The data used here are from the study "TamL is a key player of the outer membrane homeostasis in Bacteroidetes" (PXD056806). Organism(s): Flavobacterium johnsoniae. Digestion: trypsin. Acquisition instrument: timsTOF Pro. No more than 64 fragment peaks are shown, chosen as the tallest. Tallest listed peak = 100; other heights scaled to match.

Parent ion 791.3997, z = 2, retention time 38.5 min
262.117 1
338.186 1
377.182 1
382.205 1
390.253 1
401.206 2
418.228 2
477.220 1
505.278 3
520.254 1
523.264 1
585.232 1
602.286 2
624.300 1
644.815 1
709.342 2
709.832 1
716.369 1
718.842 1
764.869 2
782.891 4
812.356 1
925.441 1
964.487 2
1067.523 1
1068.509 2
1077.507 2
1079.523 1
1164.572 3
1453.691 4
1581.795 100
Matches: {"KTSTPEATFNPNFK": "probable, 90%"}
Calculated monoisotopic mass: 1580.7835 Da | Share of listed intensity explained: 86% | Cleavages seen: 5 of 13 | Species: Flavobacterium johnsoniae | Specificity: one end was not made by the enzyme | Order taken from the database: T2-T4, E6-N10, P11-N12, F13-K14
Fragment annotation: b4-NH3 at 401.206, b4 at 418.228, y4 at 505.278, y5-NH3 at 602.286, y11-H2O²⁺ at 624.300, b12²⁺ at 644.815, b13-H2O²⁺ at 709.342, b13-NH3²⁺ at 709.832, y13-NH3²⁺ at 718.842, prec-NH3²⁺ at 782.891, y9 at 1067.523, b10 at 1077.507, y10 at 1164.572, y13 at 1453.691, prec at 1581.795